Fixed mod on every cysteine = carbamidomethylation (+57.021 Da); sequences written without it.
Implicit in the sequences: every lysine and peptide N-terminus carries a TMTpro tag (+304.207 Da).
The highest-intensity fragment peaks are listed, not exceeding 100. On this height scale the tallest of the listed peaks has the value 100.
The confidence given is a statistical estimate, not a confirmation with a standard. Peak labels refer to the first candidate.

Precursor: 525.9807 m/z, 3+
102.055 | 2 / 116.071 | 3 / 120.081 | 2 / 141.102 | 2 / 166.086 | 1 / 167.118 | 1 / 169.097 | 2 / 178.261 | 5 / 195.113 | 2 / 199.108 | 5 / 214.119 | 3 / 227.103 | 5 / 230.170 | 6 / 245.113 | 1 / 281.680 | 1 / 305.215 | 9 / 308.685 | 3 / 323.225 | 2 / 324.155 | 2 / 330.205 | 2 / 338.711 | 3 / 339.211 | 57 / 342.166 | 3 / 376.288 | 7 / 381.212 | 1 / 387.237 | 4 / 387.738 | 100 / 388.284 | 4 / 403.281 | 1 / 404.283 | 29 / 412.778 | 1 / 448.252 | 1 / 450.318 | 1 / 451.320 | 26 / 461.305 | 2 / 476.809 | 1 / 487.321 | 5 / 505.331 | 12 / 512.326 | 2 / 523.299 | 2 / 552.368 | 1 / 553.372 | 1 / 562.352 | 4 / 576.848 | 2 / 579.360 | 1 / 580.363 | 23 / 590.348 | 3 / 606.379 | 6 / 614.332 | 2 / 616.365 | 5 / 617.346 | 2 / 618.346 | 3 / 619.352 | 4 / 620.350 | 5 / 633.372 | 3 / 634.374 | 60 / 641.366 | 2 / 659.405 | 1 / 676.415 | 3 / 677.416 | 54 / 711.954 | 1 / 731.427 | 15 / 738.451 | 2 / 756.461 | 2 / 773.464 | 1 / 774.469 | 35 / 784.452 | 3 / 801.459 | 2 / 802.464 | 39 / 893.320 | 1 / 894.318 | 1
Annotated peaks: y1 +K at 451.320 | y2 +E at 580.363 | y3 +P at 677.416 | y3++ at 339.211 | y4 +P at 774.469 | y4++ at 387.738 | b1 +V at 404.283 | b2 +T at 505.331 | b3 +E at 634.374 | b4 +P at 731.427 | b5 +A at 802.464 | y2-H2O at 562.352 | y2-H2O++ at 281.680 | y3-H2O at 659.405 | y3-H2O++ at 330.205 | y4-H2O at 756.461 | b2-H2O at 487.321 | b3-H2O at 616.365 | b5-H2O at 784.452 | a1 at 376.288 | a3 at 606.379 | int. PA-CO at 141.102 | int. PP-CO at 167.118 | int. PA at 169.097 | int. PP at 195.113 | int. EP-CO at 199.108 | int. EP at 227.103 | int. PPE at 324.155 | E immonium at 102.055 | tag ion at 305.215
Shortlist: {"VTEPAPPEK": "99%"}
Elemental formula: C59[13C]14H120N12[15N]4O21
Calculated mass: 1574.9165 Da
Intensity explained: 85%
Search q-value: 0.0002
Protein's organism: Mus musculus
Observed mass: 1574.920 Da
Order not fixed by the main ion series: none

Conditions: This sample is of Mus musculus origin. Experimental condition: material: heart. Digestion protease: trypsin. Fragmentation: HCD; instrument: Orbitrap Fusion Lumos.